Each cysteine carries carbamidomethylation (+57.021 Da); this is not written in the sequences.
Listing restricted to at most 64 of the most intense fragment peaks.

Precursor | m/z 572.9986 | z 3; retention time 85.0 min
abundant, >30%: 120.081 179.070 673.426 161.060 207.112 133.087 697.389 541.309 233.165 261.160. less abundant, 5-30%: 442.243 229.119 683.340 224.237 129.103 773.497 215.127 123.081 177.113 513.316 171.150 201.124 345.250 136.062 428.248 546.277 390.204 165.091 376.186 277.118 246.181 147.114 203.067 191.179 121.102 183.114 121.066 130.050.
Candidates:
- LFEVEVEVVNTLVVK (fairly confident, 90%)
Chemical formula: C80H133N17O24; Calculated monoisotopic mass: 1715.9709 Da; Observed mass: 1715.974 Da; Residues whose order the peaks leave open: L1-F2, V4-V9, N10-L12
Annotated peaks: y(1) (147.114), y(2) (246.181), y(3) (345.250), y(6) (673.426), b(2) (261.160), b(3) (390.204), y(1)-H2O (129.103), a(2) (233.165), internal FEV (376.186), internal VNTL (428.248), imm(F) (120.081)

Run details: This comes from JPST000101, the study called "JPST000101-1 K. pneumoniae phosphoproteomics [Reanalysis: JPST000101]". The sample is from Klebsiella pneumoniae. Phosphoproteomics of bacteria using a phosphopeptide enrichment protocol designed to identify over 1000 phosphopeptides from a single bacterial sample, used to define serine/threonine phosphorylation motifs. Experimental condition: extract: phosphopeptide enrichment. The protein sample was treated with trypsin for digestion. What were the spectra measured on? TripleTOF 5600.